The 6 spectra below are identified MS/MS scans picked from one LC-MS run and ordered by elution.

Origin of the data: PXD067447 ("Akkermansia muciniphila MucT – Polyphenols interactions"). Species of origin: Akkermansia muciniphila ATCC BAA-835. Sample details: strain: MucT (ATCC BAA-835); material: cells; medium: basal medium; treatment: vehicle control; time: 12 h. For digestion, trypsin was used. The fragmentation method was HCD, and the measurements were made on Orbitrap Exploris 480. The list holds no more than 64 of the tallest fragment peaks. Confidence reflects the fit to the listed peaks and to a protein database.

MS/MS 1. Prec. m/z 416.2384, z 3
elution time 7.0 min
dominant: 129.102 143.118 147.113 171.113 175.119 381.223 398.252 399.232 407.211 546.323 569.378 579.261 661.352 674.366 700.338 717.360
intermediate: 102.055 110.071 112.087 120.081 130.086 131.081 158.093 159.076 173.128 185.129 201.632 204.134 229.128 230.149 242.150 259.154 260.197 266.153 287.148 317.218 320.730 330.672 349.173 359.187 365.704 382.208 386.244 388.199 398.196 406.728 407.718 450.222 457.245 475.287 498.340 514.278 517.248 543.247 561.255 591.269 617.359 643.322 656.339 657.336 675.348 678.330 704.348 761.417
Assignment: KKVAAAVETSDK (very high)
Monoisotopic mass: 1245.6929 Da; Error: +0.4 ppm; Matched intensity: 22%
Peak identities: 129.102 (b2++), 147.113 (y1+), 579.261 (y5+), 569.378 (b6+), 561.255 (y5-H2O+), 130.086 (y1-NH3+), 450.222 (y4+), 678.330 (y6+), 349.173 (y3+), 102.055 (imm E), 498.340 (b5+), 242.150 (int. VAA)

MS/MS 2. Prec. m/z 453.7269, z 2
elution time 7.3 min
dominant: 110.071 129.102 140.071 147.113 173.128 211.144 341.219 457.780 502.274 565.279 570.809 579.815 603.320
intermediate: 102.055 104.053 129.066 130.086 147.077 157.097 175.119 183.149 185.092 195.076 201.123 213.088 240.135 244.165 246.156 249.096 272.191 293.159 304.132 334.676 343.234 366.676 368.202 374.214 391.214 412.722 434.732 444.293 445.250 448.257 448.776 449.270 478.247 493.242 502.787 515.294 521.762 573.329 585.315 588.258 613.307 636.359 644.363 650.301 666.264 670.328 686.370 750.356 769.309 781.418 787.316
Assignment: GVM(ox)TGAQAR (very high)
Monoisotopic mass: 905.4389 Da; Error: +0.4 ppm; Matched intensity: 30%
Peak identities: 129.102 (a2+), 603.320 (y6+), 502.274 (y5+), 750.356 (y7+), 157.097 (b2+), 175.119 (y1+), 366.676 (y7-H2O++), 445.250 (y4+), 240.135 (b3-CH4SO+), 304.132 (b3+), 374.214 (y3+), 293.159 (y6-H2O++), 246.156 (y2+), 585.315 (y6-H2O+), 104.053 (imm M)
Another precursor seems to contribute: ETSSSSHAETPVK [z=3] - 147.113 (y1+), 343.234 (y3+), 644.363 (y6+), 781.418 (y7+), 787.316 (b8+)

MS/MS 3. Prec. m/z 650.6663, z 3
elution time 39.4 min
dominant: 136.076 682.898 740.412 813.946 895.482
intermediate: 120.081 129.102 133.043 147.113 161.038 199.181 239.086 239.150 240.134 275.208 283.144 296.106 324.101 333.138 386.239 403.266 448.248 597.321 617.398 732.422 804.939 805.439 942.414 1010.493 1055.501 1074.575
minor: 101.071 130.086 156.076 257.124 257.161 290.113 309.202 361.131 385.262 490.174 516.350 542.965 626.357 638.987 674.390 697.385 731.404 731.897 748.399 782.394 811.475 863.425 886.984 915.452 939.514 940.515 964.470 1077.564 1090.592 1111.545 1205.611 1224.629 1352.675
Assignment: GCYFDLRSIYDTIQKK (very high)
Monoisotopic mass: 1948.9717 Da; Error: +2.8 ppm; Matched intensity: 79%
Peak identities: 136.076 (imm Y), 813.946 (y13++), 895.482 (y7+), 740.412 (y12++), 682.898 (y11++), 129.102 (y1-H2O+), 133.043 (a2+), 732.422 (y6+), 617.398 (y5+), 120.081 (imm F), 324.101 (b3+), 275.208 (y2+), 161.038 (b2+), 403.266 (y3+), 147.113 (y1+), 448.248 (y7++), 805.439 (y13-NH3++), 942.414 (b8+), 296.106 (a3+), 597.321 (y14+++), 1055.501 (b9+), 804.939 (y13-H2O++), 386.239 (y3-NH3+), 626.357 (y10++), 516.350 (y4+), 257.161 (int. QK), 731.897 (y12-NH3++), 731.404 (y12-H2O++), 130.086 (y1-NH3+), 309.202 (y5++), 542.965 (y13+++), 101.071 (imm Q), 674.390 (y11-NH3++)

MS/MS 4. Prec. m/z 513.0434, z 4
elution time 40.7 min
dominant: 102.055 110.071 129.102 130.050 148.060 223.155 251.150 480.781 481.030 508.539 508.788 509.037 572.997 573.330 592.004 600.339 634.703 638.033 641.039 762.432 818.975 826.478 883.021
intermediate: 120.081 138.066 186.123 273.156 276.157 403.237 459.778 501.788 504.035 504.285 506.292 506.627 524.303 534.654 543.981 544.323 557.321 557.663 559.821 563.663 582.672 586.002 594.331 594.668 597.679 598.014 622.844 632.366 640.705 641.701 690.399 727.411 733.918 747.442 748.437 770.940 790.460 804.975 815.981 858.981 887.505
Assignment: HIAVREVLEALREISGKE (very high)
Monoisotopic mass: 2048.1378 Da; Error: +3.2 ppm; Matched intensity: 62%
Peak identities: 110.071 (imm H), 148.060 (y1+), 223.155 (a2+), 600.339 (y16+++), 508.788 (parent-NH3++++), 592.004 (b16+++), 509.037 (parent-NH3++++ iso1), 638.033 (y17+++), 634.703 (b17+++), 251.150 (b2+), 573.330 (b15+++ iso1), 508.539 (parent-H2O++++), 572.997 (b15+++), 102.055 (imm E), 130.050 (y1-H2O+), 186.123 (int. GK), 887.505 (b16++), 524.303 (b9++), 559.821 (b10++), 506.627 (b13+++ iso1), 543.981 (b14+++), 506.292 (b13+++), 459.778 (b8++), 403.237 (b7++), 276.157 (y2+), 858.981 (b15++), 501.788 (y9++), 273.156 (int. SGK), 622.844 (y11++)

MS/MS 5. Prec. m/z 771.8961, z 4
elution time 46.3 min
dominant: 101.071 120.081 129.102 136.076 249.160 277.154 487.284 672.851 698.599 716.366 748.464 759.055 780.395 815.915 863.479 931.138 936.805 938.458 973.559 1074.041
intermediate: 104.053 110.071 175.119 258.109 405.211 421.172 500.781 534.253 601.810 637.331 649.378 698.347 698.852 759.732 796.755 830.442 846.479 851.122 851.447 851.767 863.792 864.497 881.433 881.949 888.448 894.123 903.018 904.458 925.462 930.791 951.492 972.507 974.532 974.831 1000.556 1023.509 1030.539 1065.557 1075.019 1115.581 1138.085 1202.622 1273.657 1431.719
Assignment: YLQEYIKTGINMAQSAASDHDFTVLIR (very high)
Monoisotopic mass: 3083.5386 Da; Error: +5.4 ppm; Matched intensity: 61%
Peak identities: 136.076 (imm Y), 249.160 (a2+), 716.366 (y13++), 815.915 (y15++), 1074.041 (y20++), 101.071 (imm Q), 120.081 (imm F), 277.154 (b2+), 936.805 (y25+++), 780.395 (y14++), 938.458 (y17++), 748.464 (y6+), 759.055 (y21+++), 672.851 (y12++), 175.119 (y1+), 1202.622 (y10+), 894.123 (y24+++), 1023.509 (y19++), 500.781 (y8++), 637.331 (y11++), 1138.085 (y21++), 881.433 (y16++), 104.053 (imm M), 421.172 (int. QEY), 1273.657 (y11+), 258.109 (int. QE), 1000.556 (y8+), 534.253 (b4+), 405.211 (b3+), 1115.581 (y9+), 110.071 (imm H), 1431.719 (y13+), 601.810 (y10++), 846.479 (y7-NH3+), 796.755 (y22+++)

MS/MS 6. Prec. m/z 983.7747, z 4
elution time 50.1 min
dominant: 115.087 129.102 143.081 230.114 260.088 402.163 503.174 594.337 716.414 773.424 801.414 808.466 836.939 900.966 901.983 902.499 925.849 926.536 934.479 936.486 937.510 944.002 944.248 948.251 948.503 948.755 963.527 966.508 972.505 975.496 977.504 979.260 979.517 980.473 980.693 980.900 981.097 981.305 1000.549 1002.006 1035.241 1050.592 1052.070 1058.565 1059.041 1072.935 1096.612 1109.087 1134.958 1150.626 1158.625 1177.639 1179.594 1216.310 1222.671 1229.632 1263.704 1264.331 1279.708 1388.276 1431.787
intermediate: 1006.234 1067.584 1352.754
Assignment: AASGDQDALSQLAFIKVDWLKENPANVIETLKQYR (very high)
Monoisotopic mass: 3931.0480 Da; Error: +5.5 ppm; Matched intensity: 55%
Peak identities: 1035.241 (y26+++), 1134.958 (y29+++), 948.503 (y33++++ iso1), 1072.935 (y27+++), 937.510 (y7+), 1096.612 (y28+++), 143.081 (b2+), 1050.592 (y8+), 948.755 (y33++++ iso2), 115.087 (a2+), 979.517 (parent-NH3++++), 1222.671 (y20++), 260.088 (int. SGD), 948.251 (y33++++), 963.527 (y24+++), 1177.639 (y30+++), 901.983 (y15++), 925.849 (y23+++), 979.260 (parent-H2O++++), 402.163 (b5+), 808.466 (y6+), 594.337 (y4+), 716.414 (y12++), 1158.625 (y19++), 230.114 (b3+), 1388.276 (y23++), 1109.087 (y18++), 1431.787 (y12+), 773.424 (y13++), 1263.704 (y10+), 1352.754 (y22++), 1006.234 (y25+++)